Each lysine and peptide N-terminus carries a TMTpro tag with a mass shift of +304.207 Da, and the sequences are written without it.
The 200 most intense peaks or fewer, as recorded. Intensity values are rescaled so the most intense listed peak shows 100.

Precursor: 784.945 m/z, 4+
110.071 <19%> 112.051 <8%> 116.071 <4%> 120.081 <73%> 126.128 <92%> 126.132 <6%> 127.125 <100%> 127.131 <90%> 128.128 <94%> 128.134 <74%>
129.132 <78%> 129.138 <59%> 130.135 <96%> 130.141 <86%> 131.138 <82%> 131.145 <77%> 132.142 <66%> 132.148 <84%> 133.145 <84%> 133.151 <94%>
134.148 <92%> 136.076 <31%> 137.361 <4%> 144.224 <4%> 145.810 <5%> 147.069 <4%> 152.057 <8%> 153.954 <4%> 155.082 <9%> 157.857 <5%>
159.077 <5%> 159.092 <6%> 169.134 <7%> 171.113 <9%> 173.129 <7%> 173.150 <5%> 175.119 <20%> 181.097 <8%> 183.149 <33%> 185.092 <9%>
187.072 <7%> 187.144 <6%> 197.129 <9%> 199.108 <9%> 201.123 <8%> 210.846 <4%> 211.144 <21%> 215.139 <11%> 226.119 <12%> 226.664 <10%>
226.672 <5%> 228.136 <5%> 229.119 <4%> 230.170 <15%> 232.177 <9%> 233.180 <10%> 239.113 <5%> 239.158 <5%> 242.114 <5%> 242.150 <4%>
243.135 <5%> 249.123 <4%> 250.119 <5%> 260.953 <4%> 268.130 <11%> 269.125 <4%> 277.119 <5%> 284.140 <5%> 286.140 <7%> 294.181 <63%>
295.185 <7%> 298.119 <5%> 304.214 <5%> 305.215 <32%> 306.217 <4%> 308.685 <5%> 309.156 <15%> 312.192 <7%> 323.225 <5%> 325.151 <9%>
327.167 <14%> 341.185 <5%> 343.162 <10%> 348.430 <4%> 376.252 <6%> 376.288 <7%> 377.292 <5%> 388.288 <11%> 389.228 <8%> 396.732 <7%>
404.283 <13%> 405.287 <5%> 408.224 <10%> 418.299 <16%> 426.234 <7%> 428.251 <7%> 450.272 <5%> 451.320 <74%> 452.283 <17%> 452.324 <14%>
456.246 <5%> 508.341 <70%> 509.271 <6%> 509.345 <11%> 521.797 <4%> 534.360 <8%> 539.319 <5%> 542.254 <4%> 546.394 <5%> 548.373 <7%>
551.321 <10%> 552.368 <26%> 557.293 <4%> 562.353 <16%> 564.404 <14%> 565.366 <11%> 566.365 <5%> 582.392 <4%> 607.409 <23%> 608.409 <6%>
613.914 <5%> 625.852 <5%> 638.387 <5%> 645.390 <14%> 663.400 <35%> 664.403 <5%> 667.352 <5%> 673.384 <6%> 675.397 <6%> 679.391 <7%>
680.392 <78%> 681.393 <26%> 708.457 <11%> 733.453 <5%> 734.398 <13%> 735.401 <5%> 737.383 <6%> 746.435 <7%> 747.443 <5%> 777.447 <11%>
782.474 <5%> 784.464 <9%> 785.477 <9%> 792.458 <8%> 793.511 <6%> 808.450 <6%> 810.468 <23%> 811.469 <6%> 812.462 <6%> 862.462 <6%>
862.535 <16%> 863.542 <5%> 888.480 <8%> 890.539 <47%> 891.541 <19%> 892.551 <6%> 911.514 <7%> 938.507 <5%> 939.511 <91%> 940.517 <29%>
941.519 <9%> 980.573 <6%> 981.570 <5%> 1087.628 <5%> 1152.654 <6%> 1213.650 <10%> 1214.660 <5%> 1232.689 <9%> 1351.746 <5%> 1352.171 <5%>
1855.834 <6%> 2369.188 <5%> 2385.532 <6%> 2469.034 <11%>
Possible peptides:
* FLDPLPTSGITPGATVLTASGQTVGK, 90%
Modified residues: only the fixed ones | Elemental formula: C129[13C]14H236N30[15N]4O43 | Monoisotopic mass: 3135.7677 Da | Bonds covered: 12 of 25 | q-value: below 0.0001 | From protein: Iron-sulfur cluster assembly factor IBA57, mitochondrial (IBA57, Q5T440) | Position in protein: 284-309 | Organism: Homo sapiens | Neutral mass: 3135.751 Da | Stretches of unproven order: P6-G9, I10-L17, T18-A19, S20-Q22
Interpreted peaks:
451.32	y1
508.34	y2
607.41	y3
708.46	y4
980.57	y7
1152.65	y9
452.28	b1
565.37	b2
680.39	b3
777.45	b4
890.54	b5
1232.69	b9
862.54	a5
226.12	PGA internal
268.13	PTS-H2O internal
286.14	PTS internal
294.18	LPT-H2O internal
312.19	LPT internal
327.17	TPGA internal
343.16	PTSG internal
426.23	PGATV internal
456.25	PTSGI internal
539.32	PGATVL internal
557.29	PTSGIT internal
120.08	imm F
305.22	whole tag
126.13	tag reporter
126.13	tag reporter
127.13	tag reporter
127.13	tag reporter
128.13	tag reporter
128.13	tag reporter
129.13	tag reporter
129.14	tag reporter
130.14	tag reporter
130.14	tag reporter
131.14	tag reporter
131.15	tag reporter
132.14	tag reporter
132.15	tag reporter
133.15	tag reporter
133.15	tag reporter
134.15	tag reporter
295.19	LPT-H2O internal M+1
306.22	whole tag M+1
452.32	y1 M+1
509.35	y2 M+1
566.37	b2 M+1
608.41	y3 M+1
681.39	b3 M+1
863.54	a5 M+1
891.54	b5 M+1
892.55	b5 M+2
981.57	y7 M+1

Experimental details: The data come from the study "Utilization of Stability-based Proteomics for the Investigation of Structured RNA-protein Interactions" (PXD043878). Sample origin: Homo sapiens. Sample conditions: strain: LNCaP; material: nuclear lysate. The sample was digested using trypsin. Peptides were fragmented with HCD and the spectra were recorded on Orbitrap Exploris 480.